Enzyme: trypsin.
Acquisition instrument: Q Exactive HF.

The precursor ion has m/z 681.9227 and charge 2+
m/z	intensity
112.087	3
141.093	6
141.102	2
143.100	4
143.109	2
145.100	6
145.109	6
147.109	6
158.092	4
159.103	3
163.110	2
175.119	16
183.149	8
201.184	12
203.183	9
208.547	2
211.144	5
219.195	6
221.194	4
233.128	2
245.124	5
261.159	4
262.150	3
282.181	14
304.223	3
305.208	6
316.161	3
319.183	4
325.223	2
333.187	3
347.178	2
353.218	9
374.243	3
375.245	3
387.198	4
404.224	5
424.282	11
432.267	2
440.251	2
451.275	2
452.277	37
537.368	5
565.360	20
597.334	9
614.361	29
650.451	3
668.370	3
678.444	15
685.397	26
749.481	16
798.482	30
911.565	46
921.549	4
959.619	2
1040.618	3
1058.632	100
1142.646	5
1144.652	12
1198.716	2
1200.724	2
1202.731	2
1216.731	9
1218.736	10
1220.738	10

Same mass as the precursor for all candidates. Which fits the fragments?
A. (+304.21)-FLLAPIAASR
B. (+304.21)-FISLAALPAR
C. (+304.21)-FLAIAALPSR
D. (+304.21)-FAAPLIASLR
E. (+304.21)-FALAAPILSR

A fits best. Looking at matched b and y ions, we get 13 for A, 5 for B, 8 for C, 3 for D and 4 for E.

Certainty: very high, 99%
Ions assigned:
175.119	y(1)
262.150	y(2)
333.187	y(3)
404.224	y(4)
614.361	y(6)
685.397	y(7)
798.482	y(8)
911.565	y(9)
452.277	b(1)
565.360	b(2)
678.444	b(3)
749.481	b(4)
959.619	b(6)
158.092	y(1)-NH3
245.124	y(2)-NH3
316.161	y(3)-NH3
387.198	y(4)-NH3
597.334	y(6)-NH3
668.370	y(7)-NH3
424.282	a(1)
537.368	a(2)
650.451	a(3)
183.149	int(PI-CO)
211.144	int(PI)
282.181	int(LAP)
353.218	int(APIA)
440.251	int(PIAAS)
112.087	imm R-NH3